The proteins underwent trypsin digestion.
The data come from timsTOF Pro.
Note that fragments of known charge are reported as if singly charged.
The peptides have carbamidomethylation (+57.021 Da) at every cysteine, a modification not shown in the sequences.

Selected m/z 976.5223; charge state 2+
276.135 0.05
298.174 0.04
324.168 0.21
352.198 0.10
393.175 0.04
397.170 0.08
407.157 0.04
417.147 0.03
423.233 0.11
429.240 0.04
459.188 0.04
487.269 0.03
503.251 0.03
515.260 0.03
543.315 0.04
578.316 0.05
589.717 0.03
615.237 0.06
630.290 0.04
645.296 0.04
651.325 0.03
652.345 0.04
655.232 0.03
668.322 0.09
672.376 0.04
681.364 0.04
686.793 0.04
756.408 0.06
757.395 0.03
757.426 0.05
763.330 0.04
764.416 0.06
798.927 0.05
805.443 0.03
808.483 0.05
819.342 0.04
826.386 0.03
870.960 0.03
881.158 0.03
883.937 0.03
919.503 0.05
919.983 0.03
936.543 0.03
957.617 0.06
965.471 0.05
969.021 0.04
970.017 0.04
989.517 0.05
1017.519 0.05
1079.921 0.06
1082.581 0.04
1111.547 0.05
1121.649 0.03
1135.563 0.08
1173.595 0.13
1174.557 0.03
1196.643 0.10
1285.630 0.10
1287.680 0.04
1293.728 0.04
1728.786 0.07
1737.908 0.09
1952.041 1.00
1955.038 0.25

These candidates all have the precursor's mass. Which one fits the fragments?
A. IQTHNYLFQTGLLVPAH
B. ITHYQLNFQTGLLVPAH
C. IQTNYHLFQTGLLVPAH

ITHYQLNFQTGLLVPAH, candidate B. Match counts for b and y ions: 6 for A, 10 for B and 6 for C.

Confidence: 0.99
Peak annotations: 1952.041 [prec]; 324.168 [y3]; 423.233 [y4]; 352.198 [b3]; 1285.630 [b11-H2O]; 1196.643 [y11]; 1737.908 [y15]; 756.408 [b6]; 1017.519 [b8]; 989.517 [a8]; 1082.581 [y10]; 487.269 [a4]; 515.260 [b4]; 919.983 [y16++]